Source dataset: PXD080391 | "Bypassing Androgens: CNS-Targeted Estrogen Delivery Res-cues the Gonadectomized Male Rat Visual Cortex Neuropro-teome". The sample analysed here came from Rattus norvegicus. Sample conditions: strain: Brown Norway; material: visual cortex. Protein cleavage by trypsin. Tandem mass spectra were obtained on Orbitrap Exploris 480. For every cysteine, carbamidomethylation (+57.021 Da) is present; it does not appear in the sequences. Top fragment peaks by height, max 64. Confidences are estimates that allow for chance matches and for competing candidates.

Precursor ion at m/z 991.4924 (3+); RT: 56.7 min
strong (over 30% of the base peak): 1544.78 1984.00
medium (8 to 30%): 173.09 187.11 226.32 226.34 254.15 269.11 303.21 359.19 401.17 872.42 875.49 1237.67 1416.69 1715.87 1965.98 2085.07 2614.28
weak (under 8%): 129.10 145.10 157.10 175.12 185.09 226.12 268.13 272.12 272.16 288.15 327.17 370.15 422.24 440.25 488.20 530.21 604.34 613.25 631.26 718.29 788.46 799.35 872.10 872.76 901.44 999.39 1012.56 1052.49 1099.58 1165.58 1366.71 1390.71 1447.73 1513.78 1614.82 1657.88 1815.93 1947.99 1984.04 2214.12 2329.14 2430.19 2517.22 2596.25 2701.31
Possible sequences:
1. ATVSPSTDETPAGTLPGGSFSHSALSVDRK (firm)
Formula: C126H202N36O47; Matched intensity: 55%; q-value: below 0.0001; Measured neutral mass: 2971.455 Da; Residues whose order the peaks leave open: A1-T2, P11-A12, G13-T14, G18-F20, A24-L25, S26-D28, R29-K30
Assigned peaks:
| m/z | ion |
|---|---|
| 303.21 | y2 +RK |
| 604.34 | y5 +SVD |
| 788.46 | y7 +AL |
| 875.49 | y8 +S |
| 1012.56 | y9 +H |
| 1099.58 | y10 +S |
| 1390.71 | y13 +GSF |
| 1447.73 | y14 +G |
| 1544.78 | y15 +P |
| 1657.88 | y16 +L |
| 1815.93 | y18 +GT |
| 1984.04 | y20 +PA |
| 2085.07 | y21 +T |
| 2214.12 | y22 +E |
| 2329.14 | y23 +D |
| 2430.19 | y24 +T |
| 2517.22 | y25 +S |
| 2614.28 | y26 +P |
| 2701.31 | y27 +S |
| 173.09 | b2 +AT |
| 272.16 | b3 +V |
| 359.19 | b4 +S |
| 129.10 | y1-H2O |
| 2596.25 | y26-H2O |
| 254.15 | b3-H2O |
| 145.10 | a2 |
| 157.10 | int(SP-CO) |
| 185.09 | int(SP) |
| 187.11 | int(VS) |
| 226.12 | int(PAG) |
| 272.12 | int(SPS) |
| 288.15 | int(TVS) |
| 327.17 | int(TPAG) |
| 401.17 | int(PSTD) |
| 440.25 | int(PAGTL) |
| 530.21 | int(PSTDE) |
| 631.26 | int(PSTDET) |
Likely interfering peptide: MHTTFEHDIQALGTQVR, charge 2, m/z 992.49; its peaks: y1 175.12, b2 269.11, b3 370.15, y11 1237.67, y12 1366.71, y13 1513.78, y14 1614.82, y15 1715.87